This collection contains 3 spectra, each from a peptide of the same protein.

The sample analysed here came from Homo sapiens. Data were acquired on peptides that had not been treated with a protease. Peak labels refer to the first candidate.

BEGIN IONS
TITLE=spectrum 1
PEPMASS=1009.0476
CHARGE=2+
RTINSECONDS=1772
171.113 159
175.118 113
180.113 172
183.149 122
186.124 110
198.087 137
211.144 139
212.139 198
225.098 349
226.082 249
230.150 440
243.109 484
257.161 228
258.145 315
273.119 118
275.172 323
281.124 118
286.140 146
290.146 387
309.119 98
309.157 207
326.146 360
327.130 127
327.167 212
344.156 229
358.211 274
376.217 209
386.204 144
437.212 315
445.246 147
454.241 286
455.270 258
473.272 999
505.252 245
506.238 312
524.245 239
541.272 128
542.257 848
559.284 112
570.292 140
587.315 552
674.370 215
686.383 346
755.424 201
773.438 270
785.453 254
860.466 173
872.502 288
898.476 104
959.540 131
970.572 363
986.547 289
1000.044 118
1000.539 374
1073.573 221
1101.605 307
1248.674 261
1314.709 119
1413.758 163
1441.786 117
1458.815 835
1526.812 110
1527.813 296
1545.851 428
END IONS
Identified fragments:
- 275.172: y2 +QK
- 376.217: y3 +T
- 473.272: y4 +P
- 587.315: y5 +N
- 686.383: y6 +V
- 785.453: y7 +V
- 970.572: y9 +GK
- 1101.605: y10 +M
- 1248.674: y11 +F
- 1458.815: y13 +PL
- 1545.851: y14 +S
- 243.109: b2 +QN
- 344.156: b3 +T
- 559.284: b5 +KS
- 257.161: y2-H2O
- 258.145: y2-NH3
- 358.211: y3-H2O
- 570.292: y5-NH3
- 1441.786: y13-NH3
- 225.098: b2-H2O
- 226.082: b2-NH3
- 326.146: b3-H2O
- 327.130: b3-NH3
- 454.241: b4-H2O
- 541.272: b5-H2O
- 542.257: b5-NH3
- 898.476: b8-H2O
- 1413.758: b13-NH3
- 1526.812: b14-H2O
- 1527.813: b14-NH3
- 1000.044: precursor-H2O^2
- 1000.539: precursor-NH3^2
- 183.149: int PL-CO
- 186.124: int GK
- 211.144: int PL
- 212.139: int TK-H2O
- 230.150: int TK
- 309.157: int PTQ-H2O
- 327.167: int PTQ
- 445.246: int SPLF
- 674.370: int PLFMGK
Suggested sequence: QNTKSPLFMGKVVNPTQK
Probability: 0.99
Lower-ranked matches: n/a

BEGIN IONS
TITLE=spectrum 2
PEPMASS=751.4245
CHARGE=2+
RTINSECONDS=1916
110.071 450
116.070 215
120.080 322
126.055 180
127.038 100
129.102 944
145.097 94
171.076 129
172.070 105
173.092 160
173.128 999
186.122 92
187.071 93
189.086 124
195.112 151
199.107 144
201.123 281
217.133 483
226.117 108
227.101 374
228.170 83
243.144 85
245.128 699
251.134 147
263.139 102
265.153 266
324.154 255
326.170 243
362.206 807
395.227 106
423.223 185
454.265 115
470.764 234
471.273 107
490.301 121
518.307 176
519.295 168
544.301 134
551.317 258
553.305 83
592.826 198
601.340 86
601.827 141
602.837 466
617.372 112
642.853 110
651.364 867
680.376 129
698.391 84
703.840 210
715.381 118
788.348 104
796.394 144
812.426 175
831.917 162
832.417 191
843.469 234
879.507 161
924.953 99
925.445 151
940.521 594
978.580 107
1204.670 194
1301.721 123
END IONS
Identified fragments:
- 265.153: y2 +FV
- 362.206: y3 +P
- 490.301: y4 +K
- 879.507: y7 +KFN
- 978.580: y8 +V
- 1204.670: y10 +PE
- 602.837: y10^2
- 1301.721: y11 +P
- 651.364: y11^2
- 201.123: b2 +SI
- 395.227: b4 +PP
- 642.853: y11-NH3^2
- 173.128: a2
- 324.154: int PPE
- 326.170: int PEV
- 423.223: int PPEV
- 454.265: int PEVK
- 518.307: int KFNK
- 551.317: int PPEVK
- 120.080: imm(F)
Suggested sequence: SIPPEVKFNKPFV
Probability: 0.99
Lower-ranked matches: n/a

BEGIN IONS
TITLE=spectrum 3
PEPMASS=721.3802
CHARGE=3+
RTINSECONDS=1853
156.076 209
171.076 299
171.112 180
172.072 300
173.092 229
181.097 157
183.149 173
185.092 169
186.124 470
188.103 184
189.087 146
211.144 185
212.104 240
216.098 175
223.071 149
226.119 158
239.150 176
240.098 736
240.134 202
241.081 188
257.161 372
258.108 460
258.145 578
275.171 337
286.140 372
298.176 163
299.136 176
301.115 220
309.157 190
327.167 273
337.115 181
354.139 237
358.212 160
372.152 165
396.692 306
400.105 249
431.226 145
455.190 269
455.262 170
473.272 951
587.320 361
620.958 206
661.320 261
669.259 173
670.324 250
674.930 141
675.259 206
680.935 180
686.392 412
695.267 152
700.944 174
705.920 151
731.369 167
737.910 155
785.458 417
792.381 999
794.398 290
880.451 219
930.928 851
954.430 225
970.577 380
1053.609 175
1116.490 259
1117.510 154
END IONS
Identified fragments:
- 275.171: y2 +QK
- 473.272: y4 +PT
- 587.320: y5 +N
- 686.392: y6 +V
- 785.458: y7 +V
- 970.577: y9 +GK
- 737.910: y13^2
- 258.108: b2 +EQ
- 372.152: b3 +N
- 257.161: y2-H2O
- 258.145: y2-NH3
- 358.212: y3-H2O
- 455.262: y4-H2O
- 1053.609: y10-CH4SO
- 240.098: b2-H2O
- 241.081: b2-NH3
- 354.139: b3-H2O
- 455.190: b4-H2O
- 670.324: b6-H2O
- 880.451: b8-H2O
- 298.176: int SPL
- 309.157: int PTQ-H2O
- 327.167: int PTQ
- 431.226: int NTKS
Suggested sequence: EQNTKSPLFM[Oxidation]GKVVNPTQK
Probability: 0.99
Lower-ranked matches: n/a

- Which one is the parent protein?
  Alpha-1-antitrypsin (SERPINA1, P01009).

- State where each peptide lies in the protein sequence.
  SIPPEVKFNKPFV (383-395), EQNTKSPLFMGKVVNPTQK (400-418), QNTKSPLFMGKVVNPTQK (401-418).

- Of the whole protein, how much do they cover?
  32 of 418 residues covered (8%).